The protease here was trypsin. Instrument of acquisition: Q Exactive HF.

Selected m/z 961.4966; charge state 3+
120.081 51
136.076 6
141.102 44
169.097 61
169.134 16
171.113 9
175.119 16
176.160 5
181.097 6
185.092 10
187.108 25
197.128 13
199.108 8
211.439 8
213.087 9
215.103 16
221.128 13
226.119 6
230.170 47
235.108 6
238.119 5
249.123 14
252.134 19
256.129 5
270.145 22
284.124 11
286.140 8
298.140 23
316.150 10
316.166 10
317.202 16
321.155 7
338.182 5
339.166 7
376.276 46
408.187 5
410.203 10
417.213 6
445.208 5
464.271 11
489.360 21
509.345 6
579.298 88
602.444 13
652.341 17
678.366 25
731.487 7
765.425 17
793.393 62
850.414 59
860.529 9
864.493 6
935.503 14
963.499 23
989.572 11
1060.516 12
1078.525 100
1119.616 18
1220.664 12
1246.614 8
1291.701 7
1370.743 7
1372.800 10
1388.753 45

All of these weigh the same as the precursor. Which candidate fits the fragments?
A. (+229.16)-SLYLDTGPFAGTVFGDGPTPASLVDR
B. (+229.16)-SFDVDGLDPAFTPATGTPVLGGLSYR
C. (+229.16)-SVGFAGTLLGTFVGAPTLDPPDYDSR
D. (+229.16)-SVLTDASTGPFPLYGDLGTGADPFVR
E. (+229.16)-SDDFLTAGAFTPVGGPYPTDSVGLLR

It's B: (+229.16)-SFDVDGLDPAFTPATGTPVLGGLSYR. A count of matched b and y ions gives 2 for A, 18 for B, 2 for C, 2 for D and 2 for E.

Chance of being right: 99%
Ion assignments: F immonium = 120.081; Y immonium = 136.076; int(PA-CO) = 141.102; int(PA) = 169.097; int(PV-CO) = 169.134; int(GL) = 171.113; y(1) = 175.119; int(TP-H2O) = 181.097; int(DP-CO) = 185.092; int(DV-CO) = 187.108; int(PV) = 197.128; int(TP) = 199.108; int(DP) = 213.087; int(DV) = 215.103; int(FT-CO) = 221.128; whole tag = 230.170; int(GTP-H2O) = 238.119; int(FT) = 249.123; int(TPA-H2O) = 252.134; int(GTP) = 256.129; int(TPA) = 270.145; int(DPA) = 284.124; int(DGL) = 286.140; int(PAF) = 316.166; b(1) = 317.202; y(2)-NH3 = 321.155; y(2) = 338.182; y(3)-NH3 = 408.187; int(PAFT) = 417.213; b(2) = 464.271; b(3) = 579.298; y(6) = 652.341; b(4) = 678.366; y(7) = 765.425; b(5) = 793.393; b(6) = 850.414; y(8) = 864.493; a(7) = 935.503; b(7) = 963.499; b(8)-H2O = 1060.516; b(8) = 1078.525; y(11) = 1119.616; y(12) = 1220.664; b(10) = 1246.614; y(13) = 1291.701; y(14)-H2O = 1370.743; y(14) = 1388.753